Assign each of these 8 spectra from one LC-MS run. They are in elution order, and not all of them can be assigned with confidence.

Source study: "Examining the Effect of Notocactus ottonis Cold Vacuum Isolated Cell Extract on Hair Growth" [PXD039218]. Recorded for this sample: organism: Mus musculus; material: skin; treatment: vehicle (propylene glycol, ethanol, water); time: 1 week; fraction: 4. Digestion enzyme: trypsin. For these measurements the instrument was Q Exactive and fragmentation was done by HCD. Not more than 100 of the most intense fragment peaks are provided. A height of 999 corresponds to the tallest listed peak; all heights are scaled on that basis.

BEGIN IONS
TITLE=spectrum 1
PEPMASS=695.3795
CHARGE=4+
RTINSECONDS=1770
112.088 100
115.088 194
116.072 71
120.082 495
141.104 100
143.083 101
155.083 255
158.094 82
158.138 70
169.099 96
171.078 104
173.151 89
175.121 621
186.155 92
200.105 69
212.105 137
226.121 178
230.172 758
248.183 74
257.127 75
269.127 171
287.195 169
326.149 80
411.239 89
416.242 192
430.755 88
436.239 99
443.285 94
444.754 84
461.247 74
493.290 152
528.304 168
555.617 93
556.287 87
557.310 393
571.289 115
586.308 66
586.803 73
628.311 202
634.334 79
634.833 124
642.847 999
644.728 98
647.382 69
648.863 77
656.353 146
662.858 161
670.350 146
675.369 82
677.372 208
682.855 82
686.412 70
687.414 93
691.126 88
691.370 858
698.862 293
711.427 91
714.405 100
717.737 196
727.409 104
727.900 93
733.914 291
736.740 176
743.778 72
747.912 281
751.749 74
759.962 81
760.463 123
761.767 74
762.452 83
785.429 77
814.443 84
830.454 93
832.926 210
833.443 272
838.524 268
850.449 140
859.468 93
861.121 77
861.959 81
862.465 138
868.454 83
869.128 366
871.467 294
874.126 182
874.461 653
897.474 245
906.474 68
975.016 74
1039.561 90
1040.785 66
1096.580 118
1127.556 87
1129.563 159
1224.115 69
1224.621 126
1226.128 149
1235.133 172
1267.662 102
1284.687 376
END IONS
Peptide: (+229.16)-GPSGFRGPAGPNGIP(+15.99)GEK(+229.16)GPP(+15.99)GER, probability 70%; something else, probability 30%
Fragment assignments: y1+ at 175.121; y5+ at 571.289; y6+ at 628.311; y7++ at 493.290; y10+ at 1284.687; y10++ at 642.847; y12++ at 727.900; y14++ at 833.443; y15++ at 861.959; b1+ at 287.195; b4+ at 528.304; b5+ at 675.369; b6++ at 416.242; b7++ at 444.754; b10++ at 557.310; b12++ at 662.858; b13++ at 691.370; b14++ at 747.912; b17++ at 897.474; b18+++ at 717.737; b19+++ at 736.740; y1-NH3+ at 158.094; y10-NH3+ at 1267.662; y10-NH3++ at 634.334; b6-NH3+ at 814.443; b7-NH3+ at 871.467; b7-NH3++ at 436.239; b9-NH3+ at 1039.561; b10-NH3+ at 1096.580; b13-NH3++ at 682.855; a3+ at 443.285; a5+ at 647.382; p-NH3++++ at 691.126; internal PA-CO at 141.104; internal P(+15.99)G-CO at 143.083; internal GP at 155.083; internal PA at 169.099; internal P(+15.99)G at 171.078; internal PN at 212.105; internal GPA at 226.121; internal GPN at 269.127; internal GPNG at 326.149; internal P(+15.99)GEK(+229.16)G at 714.405; imm. R-NH3 at 112.088; imm. F at 120.082; cleaved tag at 230.172; y10-NH3++ M+1 at 634.833; y15++ M+1 at 862.465

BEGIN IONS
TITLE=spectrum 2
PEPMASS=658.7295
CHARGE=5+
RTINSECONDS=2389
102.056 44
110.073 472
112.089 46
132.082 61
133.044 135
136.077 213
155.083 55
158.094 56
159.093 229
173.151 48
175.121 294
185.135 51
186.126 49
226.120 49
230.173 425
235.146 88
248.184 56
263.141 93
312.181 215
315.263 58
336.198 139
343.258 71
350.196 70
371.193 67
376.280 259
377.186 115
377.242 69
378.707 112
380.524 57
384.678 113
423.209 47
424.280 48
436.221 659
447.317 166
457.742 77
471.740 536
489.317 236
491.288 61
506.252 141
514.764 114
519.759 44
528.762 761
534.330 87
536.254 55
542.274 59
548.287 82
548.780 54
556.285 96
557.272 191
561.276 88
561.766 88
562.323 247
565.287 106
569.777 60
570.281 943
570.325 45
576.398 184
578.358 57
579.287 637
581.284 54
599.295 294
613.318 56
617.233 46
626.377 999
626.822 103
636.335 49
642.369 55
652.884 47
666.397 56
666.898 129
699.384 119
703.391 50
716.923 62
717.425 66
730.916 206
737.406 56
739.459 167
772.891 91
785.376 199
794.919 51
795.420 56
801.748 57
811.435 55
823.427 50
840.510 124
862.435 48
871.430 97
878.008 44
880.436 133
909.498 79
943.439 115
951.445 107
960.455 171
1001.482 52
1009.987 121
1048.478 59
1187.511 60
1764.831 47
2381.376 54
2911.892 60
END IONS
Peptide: (+229.16)-FNAHGDANTIVC(+57.02)NTK(+229.16)EDGTWGTEHR at M+1, probability 99%
Cleavages seen: 21 of 24; From protein: Galectin-1 (Lgals1, P16045)
Fragment assignments: y1+ at 175.121; y2+ at 312.181; y4+ at 542.274; y5+ at 599.295; y6+ at 785.376; y8+ at 943.439; y10+ at 1187.511; y11++ at 772.891; y12++ at 823.427; y13++ at 880.436; y14++ at 960.455; y15++ at 1009.987; b1+ at 377.242; b2+ at 491.288; b3+ at 562.323; b4+ at 699.384; b4++ at 350.196; b5++ at 378.707; b6+ at 871.430; b6++ at 436.221; b7++ at 471.740; b8++ at 528.762; b9++ at 579.287; y1-NH3+ at 158.094; y3-H2O+ at 423.209; y5-H2O+ at 581.284; y6-NH3++ at 384.678; y14-H2O++ at 951.445; y15-NH3++ at 1001.482; b8-H2O++ at 519.759; b9-H2O++ at 570.281; b10-H2O++ at 626.822; a3+ at 534.330; internal TK(+229.16)ED at 703.391; imm. E at 102.056; imm. H at 110.073; imm. R-NH3 at 112.089; imm. C(cam) at 133.044; imm. W at 159.093; cleaved tag at 230.173

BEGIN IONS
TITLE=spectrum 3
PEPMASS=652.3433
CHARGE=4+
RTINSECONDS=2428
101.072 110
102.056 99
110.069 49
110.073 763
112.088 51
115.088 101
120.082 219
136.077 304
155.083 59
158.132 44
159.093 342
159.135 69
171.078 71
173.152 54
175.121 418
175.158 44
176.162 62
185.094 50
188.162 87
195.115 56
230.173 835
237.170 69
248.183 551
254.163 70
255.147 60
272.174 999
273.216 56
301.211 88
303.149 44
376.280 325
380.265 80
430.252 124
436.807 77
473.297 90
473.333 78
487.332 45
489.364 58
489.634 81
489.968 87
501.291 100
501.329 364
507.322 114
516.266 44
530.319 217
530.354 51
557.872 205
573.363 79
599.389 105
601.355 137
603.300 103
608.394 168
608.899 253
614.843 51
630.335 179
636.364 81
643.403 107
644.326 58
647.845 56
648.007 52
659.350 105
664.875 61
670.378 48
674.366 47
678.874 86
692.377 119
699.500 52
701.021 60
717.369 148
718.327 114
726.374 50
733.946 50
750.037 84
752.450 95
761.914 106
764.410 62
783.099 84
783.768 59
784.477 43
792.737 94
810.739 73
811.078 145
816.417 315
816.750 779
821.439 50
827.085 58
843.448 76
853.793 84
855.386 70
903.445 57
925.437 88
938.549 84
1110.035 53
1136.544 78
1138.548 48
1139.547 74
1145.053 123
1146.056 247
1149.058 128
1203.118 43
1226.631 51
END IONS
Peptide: (+229.16)-AEAESWYRTK(+229.16)C(+57.02)EEMK(+229.16) at M+1, probability 90%
Cleavages seen: 11 of 14
Fragment assignments: y1+ at 376.280; y2+ at 507.322; y2++ at 254.163; y3+ at 636.364; y5+ at 925.437; y7++ at 692.377; y11+++ at 659.350; b1+ at 301.211; b2+ at 430.252; b3+ at 501.291; b4+ at 630.335; b5+ at 717.369; b6+ at 903.445; y8-NH3++ at 761.914; y9-NH3++ at 843.448; b8-NH3++ at 603.300; a1+ at 273.216; a3+ at 473.297; p-NH3++++ at 647.845; imm. E at 102.056; imm. R-NH3 at 112.088; imm. Y at 136.077; imm. W at 159.093; cleaved tag at 230.173

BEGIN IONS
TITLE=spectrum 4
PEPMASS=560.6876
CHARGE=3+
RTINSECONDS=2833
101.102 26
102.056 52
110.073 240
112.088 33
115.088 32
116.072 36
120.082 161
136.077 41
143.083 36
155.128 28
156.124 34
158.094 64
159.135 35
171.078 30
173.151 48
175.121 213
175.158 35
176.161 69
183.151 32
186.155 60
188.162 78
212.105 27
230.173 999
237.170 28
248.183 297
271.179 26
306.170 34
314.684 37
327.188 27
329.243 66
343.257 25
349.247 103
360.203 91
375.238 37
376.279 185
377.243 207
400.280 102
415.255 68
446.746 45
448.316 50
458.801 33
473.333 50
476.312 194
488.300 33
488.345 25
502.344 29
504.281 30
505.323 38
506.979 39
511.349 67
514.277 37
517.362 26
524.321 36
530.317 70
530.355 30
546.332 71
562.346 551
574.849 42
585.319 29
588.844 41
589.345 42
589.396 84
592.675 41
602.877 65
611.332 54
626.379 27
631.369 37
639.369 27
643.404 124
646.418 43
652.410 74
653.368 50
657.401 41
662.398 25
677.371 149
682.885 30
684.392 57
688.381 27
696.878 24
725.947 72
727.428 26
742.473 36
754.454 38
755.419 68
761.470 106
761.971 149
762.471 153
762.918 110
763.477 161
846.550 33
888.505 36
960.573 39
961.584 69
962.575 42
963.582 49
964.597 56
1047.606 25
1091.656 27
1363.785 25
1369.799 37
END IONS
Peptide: (+229.16)-FVIGK(+229.16)N(+0.98)GEK(+229.16), probability 99%
Precursor error: +10.9 ppm; Cleavages seen: 8 of 8; From protein: Vigilin (Hdlbp, Q8VDJ3)
Fragment assignments: y1+ at 376.279; y2+ at 505.323; y3+ at 562.346; y4+ at 677.371; y6+ at 1091.656; y6++ at 546.332; y7++ at 602.877; y8++ at 652.410; b1+ at 377.243; b2+ at 476.312; b3+ at 589.396; b4+ at 646.418; b5++ at 502.344; y2-NH3+ at 488.300; y8-H2O++ at 643.404; a1+ at 349.247; a2+ at 448.316; internal GK(+229.16)N(+0.98) at 530.317; imm. E at 102.056; imm. F at 120.082; cleaved tag at 230.173

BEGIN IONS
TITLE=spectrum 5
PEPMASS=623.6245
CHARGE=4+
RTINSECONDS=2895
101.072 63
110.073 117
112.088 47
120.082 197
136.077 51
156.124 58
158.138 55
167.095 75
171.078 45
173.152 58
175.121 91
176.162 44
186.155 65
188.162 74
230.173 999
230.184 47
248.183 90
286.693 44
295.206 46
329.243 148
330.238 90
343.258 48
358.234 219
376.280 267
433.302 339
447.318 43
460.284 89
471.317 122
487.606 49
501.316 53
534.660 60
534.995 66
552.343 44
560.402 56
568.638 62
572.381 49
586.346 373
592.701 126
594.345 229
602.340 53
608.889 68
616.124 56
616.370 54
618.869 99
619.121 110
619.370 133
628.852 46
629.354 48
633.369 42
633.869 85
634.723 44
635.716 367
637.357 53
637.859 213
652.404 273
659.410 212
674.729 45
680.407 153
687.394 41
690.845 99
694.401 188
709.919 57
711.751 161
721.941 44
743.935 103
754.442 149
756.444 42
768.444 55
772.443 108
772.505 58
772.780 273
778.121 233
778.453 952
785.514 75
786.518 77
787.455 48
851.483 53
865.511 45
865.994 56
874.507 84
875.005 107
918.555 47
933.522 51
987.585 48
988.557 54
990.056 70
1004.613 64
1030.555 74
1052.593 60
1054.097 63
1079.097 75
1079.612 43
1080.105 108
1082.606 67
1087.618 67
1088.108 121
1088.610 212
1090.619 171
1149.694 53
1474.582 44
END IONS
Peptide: (+229.16)-QLDEK(+229.16)DSLVSQLSRGK(+229.16) at M+1, probability 99%
Cleavages seen: 14 of 15; From protein: Myosin-1 (Myh1, Q5SX40)
Fragment assignments: y1+ at 376.280; y2+ at 433.302; y3++ at 295.206; y7+ at 1004.613; y8++ at 552.343; y9++ at 608.889; y10++ at 652.404; y11++ at 709.919; y12+++ at 592.701; y13+++ at 635.716; y15+++ at 711.751; b1+ at 358.234; b2+ at 471.317; b3+ at 586.346; b6++ at 594.345; b7++ at 637.859; b8++ at 694.401; b9++ at 743.935; b10++ at 787.455; b11++ at 851.483; y3-NH3+ at 572.381; y3-NH3++ at 286.693; y4-NH3+ at 659.410; y7-NH3+ at 987.585; b7-H2O++ at 628.852; b10-H2O++ at 778.453; a1+ at 330.238; p-H2O++++ at 618.869; p-NH3++++ at 619.121; internal DEK(+229.16) at 602.340; imm. Q at 101.072; imm. R-NH3 at 112.088; cleaved tag at 230.173; p-NH3++++ M+1 at 619.370; b7-H2O++ M+1 at 629.354

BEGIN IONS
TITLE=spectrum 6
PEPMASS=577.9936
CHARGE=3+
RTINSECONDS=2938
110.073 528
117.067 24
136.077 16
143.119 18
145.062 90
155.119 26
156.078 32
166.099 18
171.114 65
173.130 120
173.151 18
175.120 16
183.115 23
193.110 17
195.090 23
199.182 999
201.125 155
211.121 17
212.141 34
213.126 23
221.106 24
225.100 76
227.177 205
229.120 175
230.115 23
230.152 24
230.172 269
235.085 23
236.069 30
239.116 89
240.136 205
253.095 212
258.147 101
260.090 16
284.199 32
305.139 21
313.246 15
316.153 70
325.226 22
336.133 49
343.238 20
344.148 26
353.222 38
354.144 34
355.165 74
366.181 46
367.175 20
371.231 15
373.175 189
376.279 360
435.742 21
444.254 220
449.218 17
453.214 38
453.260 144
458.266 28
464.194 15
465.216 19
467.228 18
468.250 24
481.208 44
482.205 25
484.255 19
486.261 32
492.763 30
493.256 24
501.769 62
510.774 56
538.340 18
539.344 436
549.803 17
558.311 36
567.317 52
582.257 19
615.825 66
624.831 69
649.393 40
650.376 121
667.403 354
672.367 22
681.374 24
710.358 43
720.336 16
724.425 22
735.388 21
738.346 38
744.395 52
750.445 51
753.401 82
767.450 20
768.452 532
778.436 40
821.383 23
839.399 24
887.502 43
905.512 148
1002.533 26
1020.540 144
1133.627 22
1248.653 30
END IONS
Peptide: LLGSIDIDHTQYK(+229.16), probability 99%
Precursor error: +10.6 ppm; Cleavages seen: 11 of 12
Fragment assignments: y1+ at 376.279; y2+ at 539.344; y3+ at 667.403; y4+ at 768.452; y5+ at 905.512; y5++ at 453.260; y6+ at 1020.540; y6++ at 510.774; y7+ at 1133.627; y7++ at 567.317; y8+ at 1248.653; y8++ at 624.831; y9++ at 681.374; y11++ at 753.401; b2+ at 227.177; b3+ at 284.199; b4+ at 371.231; y3-H2O+ at 649.393; y3-NH3+ at 650.376; y4-H2O+ at 750.445; y5-H2O+ at 887.502; y5-H2O++ at 444.254; y6-H2O+ at 1002.533; y6-H2O++ at 501.769; y7-H2O++ at 558.311; y8-H2O++ at 615.825; y9-H2O++ at 672.367; y11-H2O++ at 744.395; b4-H2O+ at 353.222; a2+ at 199.182; a4+ at 343.238; internal GS-CO at 117.067; internal LG-CO at 143.119; internal GS at 145.062; internal LG at 171.114; internal SI-CO at 173.130; internal SI-H2O at 183.115; internal SI at 201.125; internal HT-CO at 211.121; internal HT-H2O at 221.106; internal DH-CO at 225.100; internal ID at 229.120; internal TQ at 230.115; internal HT at 239.116; internal LGS-H2O at 240.136; internal DH at 253.095; internal LGS at 258.147; internal SID at 316.153; internal DHT-H2O at 336.133; internal DID at 344.148; internal DHT at 354.144; internal IDH at 366.181; internal HTQ at 367.175; internal GSID at 373.175; internal IDHT at 467.228; internal DIDH at 481.208; internal DHTQ at 482.205; imm. H at 110.073; imm. Y at 136.077; cleaved tag at 230.172

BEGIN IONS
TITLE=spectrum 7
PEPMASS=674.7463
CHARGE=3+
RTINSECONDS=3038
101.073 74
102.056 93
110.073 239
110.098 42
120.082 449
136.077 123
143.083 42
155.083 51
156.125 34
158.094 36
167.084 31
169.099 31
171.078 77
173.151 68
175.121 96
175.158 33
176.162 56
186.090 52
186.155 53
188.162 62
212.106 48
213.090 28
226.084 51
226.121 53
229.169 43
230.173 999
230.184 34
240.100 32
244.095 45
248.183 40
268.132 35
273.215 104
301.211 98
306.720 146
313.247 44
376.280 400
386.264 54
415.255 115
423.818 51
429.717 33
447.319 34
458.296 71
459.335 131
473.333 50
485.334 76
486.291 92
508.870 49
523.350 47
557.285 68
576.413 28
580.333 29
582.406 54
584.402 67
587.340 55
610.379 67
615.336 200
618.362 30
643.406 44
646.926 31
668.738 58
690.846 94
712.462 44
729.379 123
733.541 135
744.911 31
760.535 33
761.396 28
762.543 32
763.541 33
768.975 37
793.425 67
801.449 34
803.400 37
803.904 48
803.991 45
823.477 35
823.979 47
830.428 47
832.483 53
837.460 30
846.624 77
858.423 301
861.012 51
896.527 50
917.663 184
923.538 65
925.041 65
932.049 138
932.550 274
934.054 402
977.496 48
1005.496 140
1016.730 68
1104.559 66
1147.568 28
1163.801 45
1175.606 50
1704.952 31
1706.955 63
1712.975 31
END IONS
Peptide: (+229.16)-ANAENEFVALK(+229.16)K(+229.16) at M+1, probability 99%
Cleavages seen: 11 of 11; From protein: Keratin, type II cuticular Hb4 (Krt84, Q99M73)
Fragment assignments: y1+ at 376.280; y2+ at 733.541; y3+ at 846.624; y3++ at 423.818; y4+ at 917.663; y4++ at 459.335; y5+ at 1016.730; y5++ at 508.870; y6+ at 1163.801; y6++ at 582.406; y7++ at 646.926; y10++ at 803.991; y11++ at 861.012; b1+ at 301.211; b2+ at 415.255; b3+ at 486.291; b4+ at 615.336; b5+ at 729.379; b6+ at 858.423; b7+ at 1005.496; b8+ at 1104.559; b9+ at 1175.606; b11++ at 823.477; a1+ at 273.215; a3+ at 458.296; a4+ at 587.340; a6+ at 830.428; a7+ at 977.496; p-NH3+++ at 668.738; imm. E at 102.056; imm. F at 120.082; cleaved tag at 230.173; b11++ M+1 at 823.979

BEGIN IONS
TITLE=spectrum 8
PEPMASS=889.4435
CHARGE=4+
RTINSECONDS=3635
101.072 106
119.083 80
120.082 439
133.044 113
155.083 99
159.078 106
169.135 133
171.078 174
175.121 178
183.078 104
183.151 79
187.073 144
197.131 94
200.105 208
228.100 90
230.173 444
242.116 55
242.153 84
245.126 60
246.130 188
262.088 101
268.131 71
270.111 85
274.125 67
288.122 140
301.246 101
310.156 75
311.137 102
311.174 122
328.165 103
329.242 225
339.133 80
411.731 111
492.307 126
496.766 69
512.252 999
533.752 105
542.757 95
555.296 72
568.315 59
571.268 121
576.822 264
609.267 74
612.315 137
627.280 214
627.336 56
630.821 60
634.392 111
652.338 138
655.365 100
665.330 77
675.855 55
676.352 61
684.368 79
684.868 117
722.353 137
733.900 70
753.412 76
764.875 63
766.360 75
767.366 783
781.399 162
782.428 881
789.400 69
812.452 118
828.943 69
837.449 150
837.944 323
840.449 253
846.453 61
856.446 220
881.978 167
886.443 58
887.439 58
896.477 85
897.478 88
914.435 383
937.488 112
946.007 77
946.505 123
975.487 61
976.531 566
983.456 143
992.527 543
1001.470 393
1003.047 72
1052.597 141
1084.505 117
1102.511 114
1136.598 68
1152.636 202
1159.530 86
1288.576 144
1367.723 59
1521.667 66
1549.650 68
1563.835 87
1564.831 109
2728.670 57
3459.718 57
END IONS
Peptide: (+229.16)-VYC(+57.02)DFSTGETC(+57.02)IQAQPVNTPAK(+229.16)N(+0.98)SYSR at M+2, probability 90%
Cleavages seen: 21 of 26; From protein: Collagen alpha-2(I) chain (Col1a2, Q01149)
Fragment assignments: y1+ at 175.121; y4+ at 512.252; y5+ at 627.280; y8+ at 1152.636; y8++ at 576.822; y9++ at 627.336; y10+ at 1367.723; y10++ at 684.368; y11++ at 733.900; y12+ at 1563.835; y12++ at 782.428; y13++ at 846.453; y14++ at 881.978; y15++ at 946.007; b1+ at 329.242; b2+ at 492.307; b3+ at 652.338; b4+ at 767.366; b5+ at 914.435; b6+ at 1001.470; b7+ at 1102.511; b8+ at 1159.530; b9+ at 1288.576; b11+ at 1549.650; y2-NH3+ at 245.126; y5-H2O+ at 609.267; y10-NH3++ at 675.855; y13-H2O++ at 837.449; y13-NH3++ at 837.944; y15-NH3++ at 937.488; b6-H2O+ at 983.456; b7-H2O+ at 1084.505; a1+ at 301.246; a5+ at 886.443; a11+ at 1521.667; internal TG at 159.078; internal PV-CO at 169.135; internal GE at 187.073; internal PV at 197.131; internal QA at 200.105; internal IQ at 242.153; internal C(+57.02)I-CO at 246.130; internal TC(+57.02) at 262.088; internal TGE-H2O at 270.111; internal C(+57.02)I at 274.125; internal TGE at 288.122; internal PVN at 311.174; internal QAQ at 328.165; imm. Q at 101.072; imm. F at 120.082; imm. C(cam) at 133.044; cleaved tag at 230.173; y10-NH3++ M+1 at 676.352; y10++ M+1 at 684.868; a5+ M+1 at 887.439; y15++ M+1 at 946.505; y12+ M+1 at 1564.831